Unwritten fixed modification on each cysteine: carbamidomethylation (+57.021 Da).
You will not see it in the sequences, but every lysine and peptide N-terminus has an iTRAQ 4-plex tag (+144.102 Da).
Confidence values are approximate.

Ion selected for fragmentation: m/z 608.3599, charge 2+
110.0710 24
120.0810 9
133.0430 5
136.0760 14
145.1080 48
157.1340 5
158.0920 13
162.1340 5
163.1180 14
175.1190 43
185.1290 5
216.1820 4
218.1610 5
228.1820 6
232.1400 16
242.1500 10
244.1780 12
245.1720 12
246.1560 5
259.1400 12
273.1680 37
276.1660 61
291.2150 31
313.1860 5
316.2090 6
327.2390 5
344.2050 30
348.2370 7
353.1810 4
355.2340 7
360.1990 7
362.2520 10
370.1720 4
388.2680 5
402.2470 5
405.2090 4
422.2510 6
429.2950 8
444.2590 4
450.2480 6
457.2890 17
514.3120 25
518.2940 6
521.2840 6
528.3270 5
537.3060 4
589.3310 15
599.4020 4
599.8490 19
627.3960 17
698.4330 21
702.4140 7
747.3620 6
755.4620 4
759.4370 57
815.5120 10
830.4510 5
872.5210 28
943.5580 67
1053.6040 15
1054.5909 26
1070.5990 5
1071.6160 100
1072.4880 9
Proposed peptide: QAIGIALETR
Reliability: confident
Runners-up: none
Mods: only the fixed ones
Theoretical neutral mass: 1214.7105 Da
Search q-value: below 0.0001
Protein: 26S proteasome non-ATPase regulatory subunit 1 (Psmd1, Q3TXS7)
Order taken from the database: none
Peak identities: [(175.1190, "y1"), (276.1660, "y2"), (405.2090, "y3"), (518.2940, "y4"), (589.3310, "y5"), (702.4140, "y6"), (759.4370, "y7"), (872.5210, "y8"), (943.5580, "y9"), (273.1680, "b1"), (344.2050, "b2"), (457.2890, "b3"), (514.3120, "b4"), (627.3960, "b5"), (698.4330, "b6"), (158.0920, "y1-NH3"), (259.1400, "y2-NH3"), (245.1720, "a1"), (316.2090, "a2"), (429.2950, "a3"), (599.4020, "a5"), (599.8490, "parent-NH3^2+"), (157.1340, "int. AI-CO"), (185.1290, "int. AI"), (242.1500, "int. AIG"), (355.2340, "int. AIGI"), (145.1080, "whole tag")]

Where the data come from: This one is from Mus musculus. Pooled sperm proteins reduced with DTT, alkylated with iodoacetamide, trypsin digested overnight, iTRAQ labelled; analysed on a Q Exactive. Experimental condition: material: sperm; itraq mix: Cmtm4 knockout and wild type. enzyme=trypsin. Instrument for these spectra: Q Exactive.